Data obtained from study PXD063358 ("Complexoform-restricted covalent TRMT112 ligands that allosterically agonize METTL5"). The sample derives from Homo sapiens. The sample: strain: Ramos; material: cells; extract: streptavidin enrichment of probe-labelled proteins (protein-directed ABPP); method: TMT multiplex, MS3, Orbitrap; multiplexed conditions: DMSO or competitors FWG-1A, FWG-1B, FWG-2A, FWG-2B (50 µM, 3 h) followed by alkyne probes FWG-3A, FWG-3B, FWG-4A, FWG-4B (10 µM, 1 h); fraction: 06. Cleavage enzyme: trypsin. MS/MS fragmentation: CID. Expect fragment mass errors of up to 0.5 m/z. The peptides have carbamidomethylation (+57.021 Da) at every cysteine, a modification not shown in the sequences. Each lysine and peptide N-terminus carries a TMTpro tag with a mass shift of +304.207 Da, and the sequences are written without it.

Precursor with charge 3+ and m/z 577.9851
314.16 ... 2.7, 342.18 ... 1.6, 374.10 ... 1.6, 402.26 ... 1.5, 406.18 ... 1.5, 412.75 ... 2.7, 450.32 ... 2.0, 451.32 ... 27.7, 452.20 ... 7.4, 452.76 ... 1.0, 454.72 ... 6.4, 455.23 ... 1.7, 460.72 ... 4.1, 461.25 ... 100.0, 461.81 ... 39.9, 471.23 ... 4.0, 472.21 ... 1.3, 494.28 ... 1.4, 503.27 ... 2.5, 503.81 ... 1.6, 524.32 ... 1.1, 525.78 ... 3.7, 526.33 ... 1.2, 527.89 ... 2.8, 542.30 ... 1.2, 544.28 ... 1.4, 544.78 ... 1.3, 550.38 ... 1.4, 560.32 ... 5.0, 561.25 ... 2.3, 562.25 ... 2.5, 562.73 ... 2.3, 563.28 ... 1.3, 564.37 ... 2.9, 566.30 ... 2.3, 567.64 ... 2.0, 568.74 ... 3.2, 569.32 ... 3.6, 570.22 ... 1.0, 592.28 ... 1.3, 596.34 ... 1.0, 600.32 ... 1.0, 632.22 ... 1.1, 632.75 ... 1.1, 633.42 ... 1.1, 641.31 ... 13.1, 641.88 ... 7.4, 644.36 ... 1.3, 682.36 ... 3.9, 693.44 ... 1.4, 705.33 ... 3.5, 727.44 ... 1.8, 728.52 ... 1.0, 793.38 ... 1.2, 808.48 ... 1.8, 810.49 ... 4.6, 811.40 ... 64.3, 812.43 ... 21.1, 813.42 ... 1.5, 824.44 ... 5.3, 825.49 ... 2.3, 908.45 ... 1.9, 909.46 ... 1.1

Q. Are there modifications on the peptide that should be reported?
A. None.

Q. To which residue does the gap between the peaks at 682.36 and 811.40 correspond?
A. The gap comes to 129.04. The residue that fits is glutamate (E), residue mass 129.04.

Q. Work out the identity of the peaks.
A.
451.32 → y1+ +K
824.44 → y4+ +PFE
412.75 → y4++
461.25 → y5++ +P
525.78 → y6++ +E
682.36 → b3+ +TFE
811.40 → b4+ +E
454.72 → b5++ +P
503.27 → b6++ +P
641.31 → b8++ +FE
562.25 → y2-H2O+
452.20 → y1+ isotope
812.43 → b4+ isotope
825.49 → y4+ isotope

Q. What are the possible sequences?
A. TFEEPPFEK
Certainty: secure, 99%

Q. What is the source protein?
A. Nesprin-2 (SYNE2, Q8WXH0), residues 1610 to 1618.

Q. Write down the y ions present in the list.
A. y1, y4, y5 and y6.

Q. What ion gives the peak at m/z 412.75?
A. The peak at m/z 412.75 comes from y4++, that is, the last 4 residues (PFEK), charge 2+.